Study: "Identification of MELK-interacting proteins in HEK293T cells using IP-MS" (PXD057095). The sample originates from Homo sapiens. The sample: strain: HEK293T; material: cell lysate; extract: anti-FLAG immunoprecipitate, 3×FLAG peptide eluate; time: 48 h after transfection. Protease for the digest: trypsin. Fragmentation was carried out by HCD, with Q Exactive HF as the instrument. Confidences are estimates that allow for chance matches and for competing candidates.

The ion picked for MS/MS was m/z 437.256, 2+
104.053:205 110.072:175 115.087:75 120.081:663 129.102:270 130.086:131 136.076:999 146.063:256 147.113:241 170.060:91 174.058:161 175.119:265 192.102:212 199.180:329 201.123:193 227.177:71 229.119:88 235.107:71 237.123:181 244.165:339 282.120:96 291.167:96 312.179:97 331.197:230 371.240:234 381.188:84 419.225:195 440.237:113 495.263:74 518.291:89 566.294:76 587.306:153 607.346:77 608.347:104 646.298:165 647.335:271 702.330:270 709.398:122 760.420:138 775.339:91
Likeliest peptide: IIEVSGQK 75%; else LLEVNGTK 10%
Different peptides fit this precursor.
Fragment annotation (top candidate):
| m/z | ion |
|---|---|
| 129.102 | y1-18 |
| 130.086 | y1-17 |
| 147.113 | y1 |
| 199.180 | a2 |
| 227.177 | b2 |
| 419.225 | y4 |
| 518.291 | y5 |
| 647.335 | y6 |
| 760.420 | y7 |